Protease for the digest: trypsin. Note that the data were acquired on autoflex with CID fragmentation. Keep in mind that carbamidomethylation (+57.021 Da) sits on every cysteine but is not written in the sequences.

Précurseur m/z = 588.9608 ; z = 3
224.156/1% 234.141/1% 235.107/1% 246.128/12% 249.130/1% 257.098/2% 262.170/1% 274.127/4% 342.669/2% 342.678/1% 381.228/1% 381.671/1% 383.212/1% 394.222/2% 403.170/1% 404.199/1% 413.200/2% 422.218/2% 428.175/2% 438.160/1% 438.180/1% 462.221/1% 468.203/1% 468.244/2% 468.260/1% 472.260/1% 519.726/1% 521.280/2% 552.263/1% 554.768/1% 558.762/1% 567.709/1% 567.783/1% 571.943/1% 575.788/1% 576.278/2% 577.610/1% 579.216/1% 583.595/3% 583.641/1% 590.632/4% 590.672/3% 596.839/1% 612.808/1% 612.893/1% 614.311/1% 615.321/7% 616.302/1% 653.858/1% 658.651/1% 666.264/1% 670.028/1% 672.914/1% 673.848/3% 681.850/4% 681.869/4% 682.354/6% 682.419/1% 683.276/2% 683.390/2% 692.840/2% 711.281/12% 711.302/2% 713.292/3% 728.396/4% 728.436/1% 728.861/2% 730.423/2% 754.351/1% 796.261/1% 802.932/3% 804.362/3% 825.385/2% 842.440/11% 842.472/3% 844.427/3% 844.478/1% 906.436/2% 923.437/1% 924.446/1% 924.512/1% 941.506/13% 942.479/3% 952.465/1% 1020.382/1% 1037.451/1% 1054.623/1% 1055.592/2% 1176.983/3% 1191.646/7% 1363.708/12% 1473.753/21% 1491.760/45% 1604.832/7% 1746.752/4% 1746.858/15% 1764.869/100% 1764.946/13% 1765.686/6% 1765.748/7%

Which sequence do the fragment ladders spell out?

The neutral mass calculated from the precursor m/z 588.9608 and charge 3+ is 1763.861 Da.

y ions, from the C-terminus, starting at water plus a proton (19.018):
y2 234.141: +215.123 = tentatively K + S, order unknown
y4 468.244: +234.103 = tentatively A + Y, or F + S, or H + P, order unknown
y5 615.321: +147.077 = F
y6 728.396: +113.075 = L/I
y7 842.440: +114.044 = N
y8 941.506: +99.066 = V
y10 1191.646: +250.140 = tentatively H + L/I, order unknown
y? 1491.760: +300.114 = tentatively H + Y, or N + W, order unknown
y? 1604.832: +113.072 = L/I
Last y -> MH+ (whole peptide): 160.04 = C(+57.02)

b series (read from the N-terminus; start 1.007, a proton):
b2 274.127: +273.120 = tentatively C(+57.02) + L/I, or S + W, order unknown
b3 403.170: +129.043 = E
b? 711.281: +308.111 = a gap, left open
b? 923.437: +212.156 = tentatively L/I + V, order unknown

Between the cleavages of b 403.170 and y 1191.646, by the precursor mass: 171.06 = tentatively G + N, order unknown
Between the cleavages of b 711.281 and y 1191.646, by the precursor mass: 137.05 = H
Between the cleavages of b 711.281 and y 941.506, by the precursor mass: 113.09 = L/I

From these steps alone: CLE<171.06>HLVNLF<234.103><215.123>. L stands for leucine or isoleucine, which have the same mass.

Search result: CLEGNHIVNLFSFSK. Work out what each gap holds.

171.06 Da is GN, whose residues add up to 171.064.
234.103 Da is SF, whose residues add up to 234.100.
215.123 Da is SK, whose residues add up to 215.127.
The whole peptide comes to 1763.866 Da, against 1763.861 measured.

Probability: 99%
Peak annotations:
234.141 y2
246.128 a2
274.127 b2
403.170 b3
462.221 b8++
468.244 y4
575.788 b10++
615.321 y5
681.869 y12++
692.840 b12++
711.281 b6
728.396 y6
802.932 y14++
842.440 y7
923.437 b8
924.446 b8 iso1
941.506 y8
1191.646 y10
1473.753 y13-H2O
1491.760 y13
1604.832 y14
1764.869 precursor